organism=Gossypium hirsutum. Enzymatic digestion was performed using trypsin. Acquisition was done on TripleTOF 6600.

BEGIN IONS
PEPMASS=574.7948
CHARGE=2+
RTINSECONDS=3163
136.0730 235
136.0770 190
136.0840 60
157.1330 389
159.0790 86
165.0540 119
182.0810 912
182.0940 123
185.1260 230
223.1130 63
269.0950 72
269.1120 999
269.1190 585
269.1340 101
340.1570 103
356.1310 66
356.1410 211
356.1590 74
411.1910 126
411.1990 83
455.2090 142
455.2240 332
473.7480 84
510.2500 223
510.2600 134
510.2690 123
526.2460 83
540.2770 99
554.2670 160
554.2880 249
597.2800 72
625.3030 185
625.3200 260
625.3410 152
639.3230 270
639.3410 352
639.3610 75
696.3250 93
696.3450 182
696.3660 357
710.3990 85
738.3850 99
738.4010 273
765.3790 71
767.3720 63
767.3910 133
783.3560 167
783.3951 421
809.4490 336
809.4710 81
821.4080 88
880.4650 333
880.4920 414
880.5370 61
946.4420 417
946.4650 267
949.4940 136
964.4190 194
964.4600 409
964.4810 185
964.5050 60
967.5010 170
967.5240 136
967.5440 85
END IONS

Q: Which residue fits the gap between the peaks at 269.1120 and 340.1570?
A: gap=71.0450; residue=alanine (A); residue mass=71.0371

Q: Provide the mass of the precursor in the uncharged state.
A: 1147.575 Da, obtained as 2 × (m/z − 1.00728).

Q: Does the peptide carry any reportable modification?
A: No, there is none to report.

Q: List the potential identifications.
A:
1) ALPEEVVAASY, probability 99%

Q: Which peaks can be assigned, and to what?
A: 136.08: imm. Y | 157.13: a(2) | 182.08: y(1) | 185.13: b(2) | 269.11: y(2) | 340.16: y(3) | 411.19: y(4) | 510.26: y(5) | 540.28: b(5) | 625.32: internal-PEEVVA | 639.34: b(6) | 738.40: b(7) | 809.45: b(8) | 880.47: b(9) | 946.44: y(9)-18 | 949.49: b(10)-18 | 964.46: y(9) | 967.50: b(10)

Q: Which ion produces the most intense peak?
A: m/z 269.1120 is y(2): the last 2 residues (SY), charge 1+.

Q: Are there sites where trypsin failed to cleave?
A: Missed cleavages: none.